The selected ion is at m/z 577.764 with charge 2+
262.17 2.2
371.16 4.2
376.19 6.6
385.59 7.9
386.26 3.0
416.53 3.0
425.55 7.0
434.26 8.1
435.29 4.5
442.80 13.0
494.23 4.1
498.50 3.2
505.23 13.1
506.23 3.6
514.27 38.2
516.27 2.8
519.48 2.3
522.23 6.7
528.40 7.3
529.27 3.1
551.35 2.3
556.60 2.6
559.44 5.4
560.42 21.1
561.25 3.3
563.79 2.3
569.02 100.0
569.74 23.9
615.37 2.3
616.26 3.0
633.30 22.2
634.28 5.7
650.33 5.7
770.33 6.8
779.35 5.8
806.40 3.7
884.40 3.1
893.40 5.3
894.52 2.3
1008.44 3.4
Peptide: (fo)-LENHQENSR
Match confidence: probable
Modified residues: formylation on the N-terminus; Formula: C45H71N17O19; Monoisotopic mass: 1153.5112 Da; Matched intensity: 63%; Bond coverage: 6 of 8; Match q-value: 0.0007; Source protein: Cell growth-regulating nucleolar protein (LYAR, Q9NX58); Protein positions: 208-216; Precursor neutral mass: 1153.513 Da; Residues whose order the peaks leave open: L1-E2, S8-R9
Assigned peaks: 262.17 (y2), 376.19 (y3), 442.80 (y7^2), 494.23 (a4), 505.23 (y4), 506.23 (y4 isotope), 522.23 (b4), 569.02 (parent-H2O^2), 569.74 (parent-NH3^2), 615.37 (y5-H2O), 616.26 (y5-NH3), 633.30 (y5), 634.28 (y5 isotope), 650.33 (b5), 770.33 (y6), 779.35 (b6), 884.40 (y7), 893.40 (b7), 894.52 (b7 isotope)

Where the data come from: The biological material was derived from Homo sapiens. Recorded for this sample: strain: JVM-3; material: cells; treatment: Siglec-7(R124A)-Fc binding-deficient control bait; extract: streptavidin pull-down of proximity-biotinylated proteins. Enzymatic digestion was performed using trypsin. Spectra from LTQ Orbitrap Elite, fragmentation method CID. Fragment m/z values are accurate only to about 0.5.